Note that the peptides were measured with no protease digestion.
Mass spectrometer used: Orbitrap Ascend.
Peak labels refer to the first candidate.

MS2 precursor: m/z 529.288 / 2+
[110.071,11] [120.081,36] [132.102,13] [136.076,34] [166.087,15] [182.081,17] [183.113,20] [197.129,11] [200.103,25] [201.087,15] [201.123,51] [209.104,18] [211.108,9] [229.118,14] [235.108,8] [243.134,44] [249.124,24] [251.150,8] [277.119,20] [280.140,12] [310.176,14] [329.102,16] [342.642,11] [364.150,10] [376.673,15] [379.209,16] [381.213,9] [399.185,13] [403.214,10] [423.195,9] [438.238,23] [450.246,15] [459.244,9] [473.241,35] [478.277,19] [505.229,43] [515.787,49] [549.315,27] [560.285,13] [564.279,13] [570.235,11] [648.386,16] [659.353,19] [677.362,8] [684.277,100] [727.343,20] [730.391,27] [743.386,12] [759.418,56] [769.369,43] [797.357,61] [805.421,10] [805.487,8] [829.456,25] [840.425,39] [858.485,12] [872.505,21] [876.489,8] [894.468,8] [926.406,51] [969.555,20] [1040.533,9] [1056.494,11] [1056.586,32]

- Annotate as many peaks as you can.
    110.071 Imm-H
  136.076 Imm-Y
  182.081 y(1)
  201.123 a(2)
  211.108 b(2)-H2O
  229.118 b(2)
  280.140 int(AHA)
  310.176 b(3)-H2O
  379.209 int(AVAH)
  381.213 b(4)-H2O
  560.285 y(5)
  659.353 y(6)
  730.391 y(7)
  759.418 b(8)-H2O
  829.456 y(8)
  858.485 b(9)-H2O
  876.489 b(9)

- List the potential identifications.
  EVVAVAHAVY, probability 0.99

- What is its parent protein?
  Serine/threonine-protein kinase SMG1 (SMG1, Q96Q15), residues 540 to 549.

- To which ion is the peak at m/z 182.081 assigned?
  Ion: y(1). m/z: 182.081. Corresponds to the last residue (Y), charge 1+.